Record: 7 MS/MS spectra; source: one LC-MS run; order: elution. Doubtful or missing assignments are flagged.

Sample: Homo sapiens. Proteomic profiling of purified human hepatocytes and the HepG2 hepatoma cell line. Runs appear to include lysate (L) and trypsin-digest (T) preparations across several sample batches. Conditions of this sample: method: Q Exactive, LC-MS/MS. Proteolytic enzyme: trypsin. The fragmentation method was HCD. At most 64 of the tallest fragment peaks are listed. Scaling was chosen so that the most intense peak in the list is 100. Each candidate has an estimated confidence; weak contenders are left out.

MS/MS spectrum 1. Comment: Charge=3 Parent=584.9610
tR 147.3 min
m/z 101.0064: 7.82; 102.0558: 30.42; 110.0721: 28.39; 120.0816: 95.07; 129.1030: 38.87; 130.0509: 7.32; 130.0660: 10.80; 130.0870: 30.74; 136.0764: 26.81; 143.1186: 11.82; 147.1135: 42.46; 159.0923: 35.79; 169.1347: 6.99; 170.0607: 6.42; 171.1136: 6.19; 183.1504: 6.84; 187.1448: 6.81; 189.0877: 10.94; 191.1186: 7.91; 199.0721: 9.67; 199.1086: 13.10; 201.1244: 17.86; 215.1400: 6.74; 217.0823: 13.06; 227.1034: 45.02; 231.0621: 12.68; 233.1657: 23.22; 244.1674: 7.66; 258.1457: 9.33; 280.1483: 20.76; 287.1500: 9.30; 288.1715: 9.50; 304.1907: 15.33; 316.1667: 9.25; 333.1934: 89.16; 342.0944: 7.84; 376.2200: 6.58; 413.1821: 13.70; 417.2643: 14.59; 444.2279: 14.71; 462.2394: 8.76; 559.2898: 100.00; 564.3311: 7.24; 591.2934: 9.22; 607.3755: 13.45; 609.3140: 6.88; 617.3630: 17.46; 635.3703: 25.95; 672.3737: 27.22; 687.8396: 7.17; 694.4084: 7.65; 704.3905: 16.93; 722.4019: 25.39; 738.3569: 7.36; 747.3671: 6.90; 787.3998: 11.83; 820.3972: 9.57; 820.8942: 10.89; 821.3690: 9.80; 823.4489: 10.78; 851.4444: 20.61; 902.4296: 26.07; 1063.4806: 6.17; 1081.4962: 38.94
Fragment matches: 102.0558 (imm(E)), 120.0816 (imm(F)), 129.1030 (y1-H2O), 130.0870 (y1-NH3), 147.1135 (y1), 159.0923 (imm(W)), 189.0877 (int SE-CO), 199.0721 (int SE-H2O), 199.1086 (int PE-CO), 217.0823 (int SE), 227.1034 (int PE), 231.0621 (int N(deam)D), 233.1657 (a2), 280.1483 (y4 2+), 316.1667 (y2-NH3), 333.1934 (y2), 413.1821 (int PEW), 417.2643 (b3), 444.2279 (y3-H2O), 462.2394 (y3), 559.2898 (y4), 564.3311 (b4), 607.3755 (a5), 617.3630 (b5-H2O), 635.3703 (b5), 672.3737 (y5), 694.4084 (a6), 704.3905 (b6-H2O), 722.4019 (b6), 787.3998 (y6), 820.3972 (y13 2+), 820.8942 (y13 2+ isotope), 823.4489 (a7), 851.4444 (b7), 902.4296 (y7), 1063.4806 (b9-H2O), 1081.4962 (b9)
Call: LFRFASEN(deam)DLPEWK
P(correct): 99%
Alternative assignments: nothing close

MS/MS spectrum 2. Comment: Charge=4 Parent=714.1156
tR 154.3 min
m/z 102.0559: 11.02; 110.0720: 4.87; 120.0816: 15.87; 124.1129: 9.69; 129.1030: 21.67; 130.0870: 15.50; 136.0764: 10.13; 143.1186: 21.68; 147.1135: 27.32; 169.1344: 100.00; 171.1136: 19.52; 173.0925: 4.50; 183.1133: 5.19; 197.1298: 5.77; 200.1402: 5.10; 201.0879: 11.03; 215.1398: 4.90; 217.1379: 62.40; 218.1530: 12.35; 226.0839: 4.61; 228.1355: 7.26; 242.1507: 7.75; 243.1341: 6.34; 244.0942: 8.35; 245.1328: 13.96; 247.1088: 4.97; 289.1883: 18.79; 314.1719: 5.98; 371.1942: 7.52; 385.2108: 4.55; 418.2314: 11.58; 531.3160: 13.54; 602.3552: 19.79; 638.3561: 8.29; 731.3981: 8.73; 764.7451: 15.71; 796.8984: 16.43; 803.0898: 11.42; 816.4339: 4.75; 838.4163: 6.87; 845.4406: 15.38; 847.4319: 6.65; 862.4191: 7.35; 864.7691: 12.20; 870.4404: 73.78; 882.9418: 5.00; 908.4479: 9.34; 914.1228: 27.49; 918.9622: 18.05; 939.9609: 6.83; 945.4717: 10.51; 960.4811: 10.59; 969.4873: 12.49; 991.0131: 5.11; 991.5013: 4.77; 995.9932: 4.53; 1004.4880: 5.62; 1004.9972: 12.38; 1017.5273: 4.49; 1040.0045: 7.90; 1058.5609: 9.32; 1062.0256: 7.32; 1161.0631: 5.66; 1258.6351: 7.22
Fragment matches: 102.0559 (imm(E)), 120.0816 (imm(F)), 129.1030 (y1-H2O), 130.0870 (y1-NH3), 143.1186 (int VA-CO), 147.1135 (y1), 171.1136 (int VA), 173.0925 (int TA), 200.1402 (y2-H2O), 201.0879 (int EA), 215.1398 (int LE-CO), 217.1379 (a2), 218.1530 (y2), 226.0839 (int NE-H2O), 228.1355 (int VQ), 243.1341 (int LE), 244.0942 (int NE), 245.1328 (b2), 289.1883 (y3), 314.1719 (int EAL), 385.2108 (int ALEA), 418.2314 (y4), 531.3160 (y5), 602.3552 (y6), 731.3981 (y7), 764.7451 (y21 3+), 803.0898 (y22 3+), 845.4406 (y8), 870.4404 (y24 3+), 914.1228 (y25 3+), 918.9622 (b16 2+), 960.4811 (b17-H2O 2+), 969.4873 (b17 2+), 995.9932 (b18-H2O 2+), 1004.9972 (b18 2+), 1017.5273 (y10), 1062.0256 (b19 2+)
Call: LMSDN(deam)GVRVQRFFVADTANEALEAAK
P(correct): 70%
Alternative assignments: LMSDNGVRVQ(deam)RFFVADTANEALEAAK (confidence 25%)

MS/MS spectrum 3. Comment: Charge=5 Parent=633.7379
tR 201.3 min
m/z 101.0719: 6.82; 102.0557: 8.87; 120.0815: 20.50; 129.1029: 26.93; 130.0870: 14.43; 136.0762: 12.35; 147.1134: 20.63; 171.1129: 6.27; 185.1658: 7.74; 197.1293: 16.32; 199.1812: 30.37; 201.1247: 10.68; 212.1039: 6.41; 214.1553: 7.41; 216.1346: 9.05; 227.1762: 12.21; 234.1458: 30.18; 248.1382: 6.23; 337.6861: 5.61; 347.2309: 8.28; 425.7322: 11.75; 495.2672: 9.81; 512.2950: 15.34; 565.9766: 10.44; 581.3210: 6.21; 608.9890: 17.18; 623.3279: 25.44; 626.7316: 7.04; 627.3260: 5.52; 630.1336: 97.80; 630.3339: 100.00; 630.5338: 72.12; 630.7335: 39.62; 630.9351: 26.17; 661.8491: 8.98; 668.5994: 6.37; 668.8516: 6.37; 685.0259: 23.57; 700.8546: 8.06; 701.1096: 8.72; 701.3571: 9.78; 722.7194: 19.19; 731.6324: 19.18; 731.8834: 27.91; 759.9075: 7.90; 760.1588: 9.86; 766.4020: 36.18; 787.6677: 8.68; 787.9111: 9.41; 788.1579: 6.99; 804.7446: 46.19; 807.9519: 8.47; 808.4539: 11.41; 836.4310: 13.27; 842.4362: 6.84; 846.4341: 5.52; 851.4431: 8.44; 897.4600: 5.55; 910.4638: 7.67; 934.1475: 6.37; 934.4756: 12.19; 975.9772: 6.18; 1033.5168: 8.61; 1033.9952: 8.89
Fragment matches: 101.0719 (a1), 102.0557 (imm(E)), 129.1029 (y1-H2O), 130.0870 (y1-NH3), 136.0762 (imm(Y)), 147.1134 (y1), 199.1812 (int IL-CO), 201.1247 (int SL), 214.1553 (a2), 216.1346 (y2-H2O), 227.1762 (int IL), 234.1458 (y2), 248.1382 (b4-NH3 2+), 347.2309 (y3), 425.7322 (b7-H2O 2+), 495.2672 (b4-NH3), 512.2950 (b4), 565.9766 (y14 3+), 608.9890 (y15 3+), 623.3279 (b5-NH3), 630.1336 (precursor-H2O 5+), 630.3339 (precursor-NH3 5+), 630.5338 (precursor-NH3 5+ isotope), 630.7335 (precursor-NH3 5+ 2nd isotope), 630.9351 (precursor-NH3 5+ 3rd isotope), 661.8491 (b11-H2O 2+), 685.0259 (y17 3+), 722.7194 (y18 3+), 766.4020 (y19 3+), 804.7446 (y20 3+), 842.4362 (y21 3+), 851.4431 (b7-NH3)
Call: QLNRQLDMILDEQRRYVSSLTEEISK
P(correct): 90%
Alternative assignments: nothing close

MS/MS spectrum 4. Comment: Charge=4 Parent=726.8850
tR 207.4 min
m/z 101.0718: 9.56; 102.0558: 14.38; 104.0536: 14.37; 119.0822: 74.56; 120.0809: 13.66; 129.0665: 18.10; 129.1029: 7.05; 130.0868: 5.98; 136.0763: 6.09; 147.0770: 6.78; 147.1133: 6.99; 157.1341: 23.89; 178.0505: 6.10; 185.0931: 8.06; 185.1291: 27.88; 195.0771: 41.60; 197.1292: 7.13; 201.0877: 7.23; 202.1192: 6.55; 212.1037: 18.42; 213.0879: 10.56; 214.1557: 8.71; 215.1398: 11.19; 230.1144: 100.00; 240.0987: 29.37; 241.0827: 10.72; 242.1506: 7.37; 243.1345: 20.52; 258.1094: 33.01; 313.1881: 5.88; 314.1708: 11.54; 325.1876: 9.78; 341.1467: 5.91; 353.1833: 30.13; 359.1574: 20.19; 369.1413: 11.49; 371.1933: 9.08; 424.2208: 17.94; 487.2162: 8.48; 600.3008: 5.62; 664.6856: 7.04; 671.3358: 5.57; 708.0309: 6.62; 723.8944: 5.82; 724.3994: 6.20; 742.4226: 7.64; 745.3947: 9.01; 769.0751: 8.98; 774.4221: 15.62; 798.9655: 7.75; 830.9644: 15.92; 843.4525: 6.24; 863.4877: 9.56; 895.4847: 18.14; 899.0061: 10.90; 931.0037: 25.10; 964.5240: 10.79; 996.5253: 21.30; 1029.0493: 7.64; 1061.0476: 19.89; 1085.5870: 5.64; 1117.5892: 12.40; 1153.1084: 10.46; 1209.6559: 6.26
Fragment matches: 101.0718 (imm(Q)), 102.0558 (imm(E)), 104.0536 (imm(M)), 129.1029 (y1-H2O), 130.0868 (y1-NH3), 147.1133 (y1), 157.1341 (int LA-CO), 185.1291 (int LA), 197.1292 (int LT-H2O), 201.0877 (int AE), 202.1192 (a2), 212.1037 (b2-H2O), 213.0879 (b2-NH3), 214.1557 (int QL-CO), 215.1398 (int LT), 230.1144 (b2), 240.0987 (int QE-H2O), 242.1506 (int QL), 243.1345 (int LE), 258.1094 (int QE), 313.1881 (int QLA), 314.1708 (int ALE), 341.1467 (b3-H2O), 353.1833 (int EQL-H2O), 359.1574 (b3), 371.1933 (int EQL), 487.2162 (b4), 600.3008 (b5), 664.6856 (y17 3+), 671.3358 (b6), 723.8944 (y12 2+), 724.3994 (y12 2+ isotope), 742.4226 (y13-CH4SO 2+), 745.3947 (y19 3+), 769.0751 (y20 3+), 774.4221 (y13 2+), 798.9655 (y14-CH4SO 2+), 830.9644 (y14 2+), 863.4877 (y15-CH4SO 2+), 895.4847 (y15 2+), 899.0061 (y16-CH4SO 2+), 931.0037 (y16 2+), 964.5240 (y17-CH4SO 2+), 996.5253 (y17 2+), 1029.0493 (y18-CH4SO 2+), 1061.0476 (y18 2+), 1085.5870 (y19-CH4SO 2+), 1117.5892 (y19 2+), 1153.1084 (y20 2+), 1209.6559 (y21 2+)
Call: TQEQLALEMAELTARISQLEM(ox)ARQK
P(correct): 99%
Alternative assignments: nothing close

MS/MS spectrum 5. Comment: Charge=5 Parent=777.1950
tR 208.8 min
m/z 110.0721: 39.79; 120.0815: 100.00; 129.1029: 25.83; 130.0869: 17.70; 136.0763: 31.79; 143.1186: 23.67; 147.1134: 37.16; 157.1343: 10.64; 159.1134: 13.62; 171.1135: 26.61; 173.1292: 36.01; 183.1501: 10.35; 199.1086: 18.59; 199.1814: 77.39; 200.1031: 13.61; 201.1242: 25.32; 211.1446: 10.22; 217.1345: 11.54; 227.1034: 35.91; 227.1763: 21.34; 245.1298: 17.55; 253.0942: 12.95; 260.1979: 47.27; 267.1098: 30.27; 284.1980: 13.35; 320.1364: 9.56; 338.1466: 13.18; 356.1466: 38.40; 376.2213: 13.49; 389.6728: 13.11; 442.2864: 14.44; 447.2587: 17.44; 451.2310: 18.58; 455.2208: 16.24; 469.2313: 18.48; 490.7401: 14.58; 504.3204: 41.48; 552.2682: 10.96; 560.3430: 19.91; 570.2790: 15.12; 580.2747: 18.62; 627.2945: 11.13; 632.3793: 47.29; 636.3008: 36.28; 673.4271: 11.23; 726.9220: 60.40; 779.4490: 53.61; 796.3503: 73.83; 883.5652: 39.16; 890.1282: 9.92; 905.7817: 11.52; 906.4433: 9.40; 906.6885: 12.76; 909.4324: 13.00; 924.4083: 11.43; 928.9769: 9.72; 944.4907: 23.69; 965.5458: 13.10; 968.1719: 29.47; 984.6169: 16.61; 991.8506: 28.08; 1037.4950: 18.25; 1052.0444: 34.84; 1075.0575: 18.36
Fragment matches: 110.0721 (imm(H)), 129.1029 (y1-H2O), 130.0869 (y1-NH3), 136.0763 (imm(Y)), 147.1134 (y1), 260.1979 (y2), 267.1098 (b2), 320.1364 (b3-H2O), 338.1466 (b3), 389.6728 (b7-H2O 2+), 451.2310 (b4), 455.2208 (b8 2+), 490.7401 (b9 2+), 580.2747 (b5), 796.3503 (b7), 890.1282 (y23 3+), 909.4324 (b8), 928.9769 (y16 2+), 944.4907 (y24 3+), 968.1719 (y25 3+), 991.8506 (y26 3+)
Call: HEAIETDIAAYEERVQAVVAVARELEAENYHDIK
P(correct): 90%
Alternative assignments: nothing close

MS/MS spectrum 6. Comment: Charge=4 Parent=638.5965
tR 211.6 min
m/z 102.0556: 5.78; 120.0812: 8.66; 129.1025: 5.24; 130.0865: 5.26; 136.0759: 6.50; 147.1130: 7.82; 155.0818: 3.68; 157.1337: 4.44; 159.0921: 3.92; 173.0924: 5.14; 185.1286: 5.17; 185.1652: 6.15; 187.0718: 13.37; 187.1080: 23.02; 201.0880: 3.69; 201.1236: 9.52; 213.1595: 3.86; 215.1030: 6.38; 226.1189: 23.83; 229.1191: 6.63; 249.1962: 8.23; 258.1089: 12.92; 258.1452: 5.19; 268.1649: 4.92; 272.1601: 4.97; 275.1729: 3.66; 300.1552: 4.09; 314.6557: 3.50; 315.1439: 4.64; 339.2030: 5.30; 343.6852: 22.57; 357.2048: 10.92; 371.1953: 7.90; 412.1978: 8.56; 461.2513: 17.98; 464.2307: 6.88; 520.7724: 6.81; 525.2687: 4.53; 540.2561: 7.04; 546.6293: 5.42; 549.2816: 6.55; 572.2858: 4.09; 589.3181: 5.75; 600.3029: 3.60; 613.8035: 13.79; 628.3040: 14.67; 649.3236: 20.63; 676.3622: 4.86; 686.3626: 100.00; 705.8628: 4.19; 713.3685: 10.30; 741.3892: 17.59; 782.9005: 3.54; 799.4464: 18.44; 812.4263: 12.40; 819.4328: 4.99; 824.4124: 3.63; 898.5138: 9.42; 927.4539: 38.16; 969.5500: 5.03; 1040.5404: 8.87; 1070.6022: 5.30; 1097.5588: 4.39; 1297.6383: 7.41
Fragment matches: 102.0556 (imm(E)), 129.1025 (y1-H2O), 130.0865 (y1-NH3), 147.1130 (y1), 155.0818 (int AT-H2O), 157.1337 (int IA-CO), 159.0921 (imm(W)), 173.0924 (int AT), 185.1286 (int IA), 185.1652 (int VI-CO), 187.0718 (int AD), 187.1080 (a2), 201.0880 (int EA), 201.1236 (int DL-CO), 213.1595 (int VI), 215.1030 (b2), 226.1189 (int PQ), 229.1191 (int DL), 258.1089 (int GEA), 258.1452 (y2-NH3), 272.1601 (int TAV), 275.1729 (y2), 300.1552 (int IAD), 314.6557 (b5 2+), 315.1439 (int QW), 339.2030 (int IPQ), 343.6852 (y5 2+), 371.1953 (b6 2+), 412.1978 (int PQW), 461.2513 (y3), 464.2307 (b8 2+), 520.7724 (b9 2+), 540.2561 (int PQWQ), 549.2816 (b10 2+), 572.2858 (y4-NH3), 613.8035 (b11 2+), 628.3040 (b5), 649.3236 (b12 2+), 686.3626 (y5), 705.8628 (b13 2+), 741.3892 (b6), 782.9005 (b15-H2O 2+), 799.4464 (y6), 812.4263 (b7), 898.5138 (y7), 927.4539 (b8), 969.5500 (y8), 1040.5404 (b9), 1070.6022 (y9), 1097.5588 (b10), 1297.6383 (b12)
Call: DVQREIADLGEALATAVIPQWQK
P(correct): 99%
Alternative assignments: nothing close

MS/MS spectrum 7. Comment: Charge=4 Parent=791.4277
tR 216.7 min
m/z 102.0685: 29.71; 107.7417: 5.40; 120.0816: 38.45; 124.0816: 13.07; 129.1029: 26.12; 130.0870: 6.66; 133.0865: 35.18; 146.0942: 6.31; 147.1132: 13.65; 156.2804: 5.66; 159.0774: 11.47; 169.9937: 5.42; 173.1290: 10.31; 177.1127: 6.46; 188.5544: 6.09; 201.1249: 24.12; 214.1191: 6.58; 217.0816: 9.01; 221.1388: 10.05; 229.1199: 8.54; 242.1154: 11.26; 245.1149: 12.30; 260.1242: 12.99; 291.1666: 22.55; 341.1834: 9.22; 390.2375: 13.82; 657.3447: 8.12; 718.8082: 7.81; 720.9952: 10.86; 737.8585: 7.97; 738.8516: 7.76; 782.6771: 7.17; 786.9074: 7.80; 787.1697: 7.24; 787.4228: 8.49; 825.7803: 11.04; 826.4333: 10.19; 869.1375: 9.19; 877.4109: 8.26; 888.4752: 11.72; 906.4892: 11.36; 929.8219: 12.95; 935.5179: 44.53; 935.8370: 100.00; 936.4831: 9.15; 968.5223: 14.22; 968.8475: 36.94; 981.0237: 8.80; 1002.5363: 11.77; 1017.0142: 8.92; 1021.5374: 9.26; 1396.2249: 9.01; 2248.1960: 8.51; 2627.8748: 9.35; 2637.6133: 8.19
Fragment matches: 120.0816 (imm(F)), 129.1029 (y1-H2O), 130.0870 (y1-NH3), 147.1132 (y1), 159.0774 (b2), 242.1154 (b3-H2O), 260.1242 (b3), 291.1666 (y3), 341.1834 (b4-H2O), 390.2375 (y4), 787.1697 (precursor-NH3 4+), 787.4228 (b8), 825.7803 (y23 3+), 888.4752 (y9), 906.4892 (y25 3+), 968.5223 (y27 3+)
Call: TGTVSLEVRLLEASRAFEVSEN(deam)GNLVVSGK
P(correct): 75%
Alternative assignments: TGTVSLEVRLLEASRAFEVSENGN(deam)LVVSGK (confidence 15%)